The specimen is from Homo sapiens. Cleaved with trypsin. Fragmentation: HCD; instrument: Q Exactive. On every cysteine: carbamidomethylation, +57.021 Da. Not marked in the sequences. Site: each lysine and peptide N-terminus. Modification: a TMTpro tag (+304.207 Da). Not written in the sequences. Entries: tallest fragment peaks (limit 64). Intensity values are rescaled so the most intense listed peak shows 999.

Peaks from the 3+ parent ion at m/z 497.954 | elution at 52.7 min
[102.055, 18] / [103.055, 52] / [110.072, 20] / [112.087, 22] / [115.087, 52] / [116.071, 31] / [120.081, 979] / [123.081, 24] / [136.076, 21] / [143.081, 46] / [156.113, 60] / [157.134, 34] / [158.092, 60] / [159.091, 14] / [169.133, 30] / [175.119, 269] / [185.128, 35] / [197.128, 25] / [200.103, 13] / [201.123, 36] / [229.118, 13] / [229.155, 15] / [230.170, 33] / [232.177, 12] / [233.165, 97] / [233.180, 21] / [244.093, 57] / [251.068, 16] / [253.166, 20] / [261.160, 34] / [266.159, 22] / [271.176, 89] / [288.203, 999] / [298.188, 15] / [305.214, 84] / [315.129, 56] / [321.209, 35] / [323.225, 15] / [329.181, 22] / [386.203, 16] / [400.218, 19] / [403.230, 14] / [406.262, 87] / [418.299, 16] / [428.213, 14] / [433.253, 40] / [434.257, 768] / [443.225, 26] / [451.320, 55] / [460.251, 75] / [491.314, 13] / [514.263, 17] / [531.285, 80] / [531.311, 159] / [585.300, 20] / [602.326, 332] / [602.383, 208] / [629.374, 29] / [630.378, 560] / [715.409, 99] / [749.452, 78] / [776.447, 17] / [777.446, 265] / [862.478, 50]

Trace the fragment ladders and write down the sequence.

For precursor m/z 497.954 and charge 3+: neutral mass 1490.840 Da.

y series (read from the C-terminus; start 19.018, water plus a proton):
y1 175.119: +156.101 = R
y2 288.203: +113.084 = L/I
y3 403.230: +115.027 = D
y4 460.251: +57.021 = G
y5 531.285: +71.034 = A
y6 602.326: +71.041 = A
y7 715.409: +113.083 = L/I
y8 862.478: +147.069 = F
The gap from the last y ion to the whole peptide (MH+) is 629.37, which corresponds to an unread stretch

b-ion series, N-terminus onward, starting at 1.007 (a proton):
b1 434.257: +433.250 = E with the terminal +304.21
b2 531.311: +97.054 = P
b3 630.378: +99.067 = V
b4 777.446: +147.068 = F

The matching peptide is EPVFIAAGDIR; 1490.842 Da is its calculated mass. The steps do not tell L from I, so the letters chosen there are not shown by the ladders.

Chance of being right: 99%
What each peak is: Imm-E at 102.055 | Imm-R-17 at 112.087 | int. AA-28 at 115.087 | Imm-F at 120.081 | int. AA at 143.081 | int. IA-28 at 157.134 | y1-17 at 158.092 | int. PV-28 at 169.133 | y1 at 175.119 | int. IA at 185.128 | int. PV at 197.128 | int. AAG at 200.103 | int. DI-28 at 201.123 | int. DI at 229.118 | int. FI-28 at 233.165 | int. AGD at 244.093 | int. FI at 261.160 | y2-17 at 271.176 | y2 at 288.203 | whole tag at 305.214 | int. AAGD at 315.129 | y3-17 at 386.203 | y3 at 403.230 | a1 at 406.262 | b1 at 434.257 | y4-17 at 443.225 | y4 at 460.251 | y5-17 at 514.263 | y5 at 531.285 | b2 at 531.311 | y6-17 at 585.300 | y6 at 602.326 | a3 at 602.383 | b3 at 630.378 | y7 at 715.409 | a4 at 749.452 | b4 at 777.446 | y8 at 862.478